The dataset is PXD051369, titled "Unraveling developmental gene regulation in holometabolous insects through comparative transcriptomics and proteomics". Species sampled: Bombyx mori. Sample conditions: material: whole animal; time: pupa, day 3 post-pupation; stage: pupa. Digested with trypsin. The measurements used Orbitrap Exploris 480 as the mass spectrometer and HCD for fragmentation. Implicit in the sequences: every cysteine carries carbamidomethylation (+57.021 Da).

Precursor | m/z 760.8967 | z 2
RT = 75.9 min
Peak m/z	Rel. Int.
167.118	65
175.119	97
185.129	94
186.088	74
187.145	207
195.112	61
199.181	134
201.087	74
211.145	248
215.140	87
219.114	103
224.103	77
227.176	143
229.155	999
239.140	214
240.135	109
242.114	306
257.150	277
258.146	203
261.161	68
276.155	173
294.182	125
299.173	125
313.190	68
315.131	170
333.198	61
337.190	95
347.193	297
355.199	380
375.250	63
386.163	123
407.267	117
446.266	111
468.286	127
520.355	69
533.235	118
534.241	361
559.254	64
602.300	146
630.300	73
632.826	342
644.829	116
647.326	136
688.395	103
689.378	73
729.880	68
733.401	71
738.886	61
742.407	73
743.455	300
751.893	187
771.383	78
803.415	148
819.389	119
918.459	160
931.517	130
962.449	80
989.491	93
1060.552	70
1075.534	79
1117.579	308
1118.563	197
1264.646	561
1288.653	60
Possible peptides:
1) (ac)-TIFGEKDELVAEK	more likely than not
Neutral mass: 1519.779 Da
Annotated peaks: 201.087 int. AE, 229.155 a2, 239.140 b2-18, 257.150 b2, 258.146 y2-18, 261.161 int. IF, 276.155 y2, 347.193 y3, 446.266 y4, 632.826 y11^2+, 688.395 y6, 689.378 y12^2+, 751.893 precursor-18^2+, 803.415 y7, 931.517 y8, 962.449 b8, 1060.552 y9, 1075.534 b9, 1117.579 y10, 1264.646 y11